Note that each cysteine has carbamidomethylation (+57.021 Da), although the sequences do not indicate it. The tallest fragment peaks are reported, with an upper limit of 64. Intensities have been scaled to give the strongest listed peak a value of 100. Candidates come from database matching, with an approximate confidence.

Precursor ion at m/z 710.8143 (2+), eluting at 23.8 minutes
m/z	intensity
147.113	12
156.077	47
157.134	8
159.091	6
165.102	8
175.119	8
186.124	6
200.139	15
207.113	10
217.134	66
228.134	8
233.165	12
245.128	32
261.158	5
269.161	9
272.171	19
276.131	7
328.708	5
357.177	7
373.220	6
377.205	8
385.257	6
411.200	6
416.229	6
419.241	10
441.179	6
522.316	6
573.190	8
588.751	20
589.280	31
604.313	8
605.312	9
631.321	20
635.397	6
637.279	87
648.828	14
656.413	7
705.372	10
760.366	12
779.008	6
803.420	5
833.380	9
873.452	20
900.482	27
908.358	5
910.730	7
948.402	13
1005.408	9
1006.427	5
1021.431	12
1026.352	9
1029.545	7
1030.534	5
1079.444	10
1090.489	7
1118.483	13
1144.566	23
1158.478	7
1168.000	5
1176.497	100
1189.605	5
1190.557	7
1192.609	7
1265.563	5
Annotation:
y1 156.077
a2 217.134
internal-FL-28 233.165
b2 245.128
internal-FL 261.158
y2 269.161
y3 416.229
internal-PPMD 441.179
y10(2+) 588.751
y5 604.313
y11(2+) 637.279
y7 833.380
y8 948.402
b9 1005.408
y9 1079.444
y10-18 1158.478
y10 1176.497
b11 1265.563
Rank 1: FPPMDNDSTFLH (prob. 99%)
PTMs: none; Molecular formula: C64H89N15O20S; Error: +0.8 ppm; Explained intensity: 50%; Source protein: TRAF family member-associated NF-kappa-B activator (TANK, Q92844); Residues: 236-247; Residues the ladder does not order: N6-D7, S8-T9

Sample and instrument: Organism: Homo sapiens. The sample: strain: HEK293T; material: virus-like particles; genotype: GAG-TANK bait. Ion dissociation was performed by HCD.